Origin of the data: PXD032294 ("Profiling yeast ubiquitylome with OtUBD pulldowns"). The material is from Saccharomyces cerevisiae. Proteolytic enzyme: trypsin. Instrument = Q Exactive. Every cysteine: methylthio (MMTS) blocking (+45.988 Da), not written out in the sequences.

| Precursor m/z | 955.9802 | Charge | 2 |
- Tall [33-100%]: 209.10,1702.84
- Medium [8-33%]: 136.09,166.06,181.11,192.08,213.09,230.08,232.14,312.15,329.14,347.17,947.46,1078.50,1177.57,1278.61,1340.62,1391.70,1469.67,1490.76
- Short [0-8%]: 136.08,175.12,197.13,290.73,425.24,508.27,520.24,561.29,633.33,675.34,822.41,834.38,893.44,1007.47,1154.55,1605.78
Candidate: AHPDVLTVMLQMLDDGR (prob. 99%)
Elemental formula: C81H135N23O26S2; Error: +3.6 ppm; Share of listed intensity explained: 73%; Cleavages seen: 12 of 16; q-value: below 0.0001; Source protein: Heat shock protein 104 (HSP104, P31539); Protein positions: 691-707; Protein's organism: Saccharomyces cerevisiae
Assigned peaks: 209.10: b2 | 1702.84: y15 | 181.11: a2 | 1278.61: y11 | 312.15: internal PDV | 1078.50: y9 | 232.14: y2 | 1391.70: y12 | 1177.57: y10 | 347.17: y3 | 213.09: internal PD | 947.46: y8 | 1490.76: y13 | 425.24: internal PDVL | 520.24: b5 | 834.38: y7 | 175.12: y1 | 633.33: b6 | 1605.78: y14